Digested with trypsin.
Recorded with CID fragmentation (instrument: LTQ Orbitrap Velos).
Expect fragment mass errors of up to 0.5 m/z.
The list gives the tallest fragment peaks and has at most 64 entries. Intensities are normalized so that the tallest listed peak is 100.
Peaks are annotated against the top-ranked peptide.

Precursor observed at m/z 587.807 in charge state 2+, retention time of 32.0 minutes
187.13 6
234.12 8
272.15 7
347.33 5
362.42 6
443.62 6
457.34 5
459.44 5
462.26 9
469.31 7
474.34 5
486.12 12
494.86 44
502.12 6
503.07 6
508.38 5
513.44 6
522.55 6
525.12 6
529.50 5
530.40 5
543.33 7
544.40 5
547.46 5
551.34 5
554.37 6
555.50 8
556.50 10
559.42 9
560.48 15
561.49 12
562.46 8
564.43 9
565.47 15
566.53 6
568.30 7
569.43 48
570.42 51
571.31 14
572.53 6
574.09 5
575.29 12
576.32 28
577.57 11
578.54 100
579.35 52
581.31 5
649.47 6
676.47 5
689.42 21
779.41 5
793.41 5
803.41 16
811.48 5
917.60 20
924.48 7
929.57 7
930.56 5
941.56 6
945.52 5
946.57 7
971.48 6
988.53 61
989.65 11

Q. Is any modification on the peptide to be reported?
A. No, none.

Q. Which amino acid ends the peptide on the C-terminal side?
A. Lysine, K.

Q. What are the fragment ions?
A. 234.12 [y(2) +SK] | 347.33 [y(3) +I] | 462.26 [y(4) +D] | 576.32 [y(5) +N] | 689.42 [y(6) +L] | 803.41 [y(7) +N] | 917.60 [y(8) +N] | 988.53 [y(9) +A] | 494.86 [y(9)(2+)] | 187.13 [b(2) +SV] | 941.56 [b(9)] | 971.48 [y(9)-NH3] | 469.31 [b(5)-NH3] | 581.31 [b(6)-H2O] | 924.48 [b(9)-NH3] | 578.54 [prec-H2O(2+)] | 989.65 [y(9)+i]

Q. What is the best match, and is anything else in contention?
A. SVANNLNDISK
Assignment confidence: 99%

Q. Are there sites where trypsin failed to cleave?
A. No.

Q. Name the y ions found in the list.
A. y2, y3, y4, y5, y6, y7, y8 and y9.

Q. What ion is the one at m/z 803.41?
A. The peak at m/z 803.41 is the ion y(7), which here means the last 7 residues (NLNDISK), charge 1+.